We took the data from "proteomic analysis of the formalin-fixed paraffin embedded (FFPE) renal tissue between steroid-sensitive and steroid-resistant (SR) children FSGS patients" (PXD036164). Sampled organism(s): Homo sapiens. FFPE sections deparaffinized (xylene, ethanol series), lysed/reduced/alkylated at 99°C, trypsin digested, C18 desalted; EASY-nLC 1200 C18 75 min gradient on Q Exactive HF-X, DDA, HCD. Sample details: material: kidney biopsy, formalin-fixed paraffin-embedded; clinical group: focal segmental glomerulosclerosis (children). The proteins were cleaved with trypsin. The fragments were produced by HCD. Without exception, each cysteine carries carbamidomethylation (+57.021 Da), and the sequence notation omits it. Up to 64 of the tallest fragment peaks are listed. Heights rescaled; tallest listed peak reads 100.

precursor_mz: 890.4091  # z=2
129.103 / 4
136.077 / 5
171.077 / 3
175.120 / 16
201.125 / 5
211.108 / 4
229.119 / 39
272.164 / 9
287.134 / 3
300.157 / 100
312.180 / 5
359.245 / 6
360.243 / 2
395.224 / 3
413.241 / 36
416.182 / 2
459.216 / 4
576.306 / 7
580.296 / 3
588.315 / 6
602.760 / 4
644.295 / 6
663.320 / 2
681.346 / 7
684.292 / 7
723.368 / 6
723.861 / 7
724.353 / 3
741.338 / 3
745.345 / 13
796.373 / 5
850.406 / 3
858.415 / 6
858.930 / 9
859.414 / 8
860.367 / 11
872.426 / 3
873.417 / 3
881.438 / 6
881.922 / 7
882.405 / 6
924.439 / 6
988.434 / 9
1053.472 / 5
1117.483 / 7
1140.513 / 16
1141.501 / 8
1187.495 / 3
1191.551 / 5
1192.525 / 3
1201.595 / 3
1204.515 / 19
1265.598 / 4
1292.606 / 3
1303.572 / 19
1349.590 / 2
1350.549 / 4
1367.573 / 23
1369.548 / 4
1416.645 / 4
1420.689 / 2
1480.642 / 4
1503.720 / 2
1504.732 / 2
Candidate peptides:
1. [Formyl]-TVAIYSEQDTGQM[Oxidation]HR (0.90)
Elemental formula: C73H114N22O28S
Calculated mass: 1778.7894 Da
Explained intensity: 73%
Cleavages seen: 12 of 14
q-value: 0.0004
From protein: Pyruvate carboxylase, mitochondrial (PC, P11498)
Species: Homo sapiens
Stretches of unproven order: T1-V2, G11-Q12
Peaks accounted for: 175.120 y1; 312.180 y2; 459.216 y3; 644.295 y5; 745.345 y6; 860.367 y7; 988.434 y8; 1117.483 y9; 1204.515 y10; 602.760 y10^2; 1367.573 y11; 684.292 y11^2; 229.119 b2; 300.157 b3; 413.241 b4; 576.306 b5; 580.296 y5-CH4SO; 681.346 y6-CH4SO; 796.373 y7-CH4SO; 924.439 y8-CH4SO; 1053.472 y9-CH4SO; 1140.513 y10-CH4SO; 1303.572 y11-CH4SO; 1350.549 y11-NH3; 211.108 b2-H2O; 201.125 a2; 272.164 a3; 287.134 internal-TGQ; 136.077 imm(Y)